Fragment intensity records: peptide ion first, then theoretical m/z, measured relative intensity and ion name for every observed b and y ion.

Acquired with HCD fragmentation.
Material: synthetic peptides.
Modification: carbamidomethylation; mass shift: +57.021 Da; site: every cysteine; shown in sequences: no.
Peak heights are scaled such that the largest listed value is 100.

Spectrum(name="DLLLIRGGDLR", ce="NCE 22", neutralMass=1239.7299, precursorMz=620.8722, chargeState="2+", peak_list=[(175.119, 1, "y1"), (229.118, 1, "b2"), (288.203, 100, "y2"), (342.202, 1, "b3"), (455.286, 1, "b4"), (506.817, 1, "y9++"), (517.273, 1, "y5"), (563.359, 11, "y10++"), (568.370, 1, "b5"), (724.472, 1, "b6"), (838.515, 1, "b8"), (953.541, 51, "b9"), (1066.625, 1, "b10")])

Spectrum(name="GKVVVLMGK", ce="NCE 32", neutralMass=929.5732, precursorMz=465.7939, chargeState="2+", peak_list=[(147.113, 10, "y1"), (186.124, 100, "b2"), (204.134, 37, "y2"), (285.192, 39, "b3"), (298.710, 1, "b6++"), (335.175, 51, "y3"), (373.236, 1, "y7++"), (384.261, 11, "b4"), (437.283, 4, "y8++"), (448.259, 39, "y4"), (483.329, 4, "b5"), (547.327, 32, "y5"), (596.413, 4, "b6"), (646.396, 53, "y6"), (727.453, 2, "b7"), (745.464, 48, "y7"), (784.475, 1, "b8")])

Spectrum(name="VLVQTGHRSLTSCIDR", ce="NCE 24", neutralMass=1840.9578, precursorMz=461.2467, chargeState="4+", peak_list=[(175.119, 8, "y1"), (213.160, 26, "b2"), (290.146, 11, "y2"), (403.230, 15, "y3"), (468.233, 3, "y12+++"), (510.920, 13, "y13+++"), (543.942, 100, "y14+++"), (563.261, 8, "y4"), (581.637, 60, "y15+++"), (596.844, 4, "b11++"), (622.812, 3, "y10++"), (640.359, 3, "b12++"), (650.293, 7, "y5"), (651.323, 15, "y11++"), (701.846, 44, "y12++"), (720.375, 4, "b13++"), (765.876, 26, "y13++")])

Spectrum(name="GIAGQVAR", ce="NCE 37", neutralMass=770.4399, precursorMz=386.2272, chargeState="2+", peak_list=[(171.113, 45, "b2"), (175.119, 84, "y1"), (242.150, 3, "b3"), (246.156, 14, "y2"), (299.171, 2, "b4"), (345.224, 21, "y3"), (427.230, 4, "b5"), (473.283, 10, "y4"), (530.305, 50, "y5"), (601.342, 100, "y6")])

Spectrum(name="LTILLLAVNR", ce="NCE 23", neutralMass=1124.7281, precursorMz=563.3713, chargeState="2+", peak_list=[(175.119, 4, "y1"), (215.139, 30, "b2"), (289.162, 15, "y2"), (328.223, 22, "b3"), (388.230, 41, "y3"), (441.307, 42, "b4"), (456.305, 24, "y8++"), (459.267, 70, "y4"), (506.829, 3, "y9++"), (554.391, 43, "b5"), (572.352, 100, "y5"), (667.475, 15, "b6"), (685.436, 85, "y6"), (738.512, 10, "b7"), (798.520, 57, "y7"), (837.581, 4, "b8"), (911.604, 37, "y8"), (1012.651, 5, "y9")])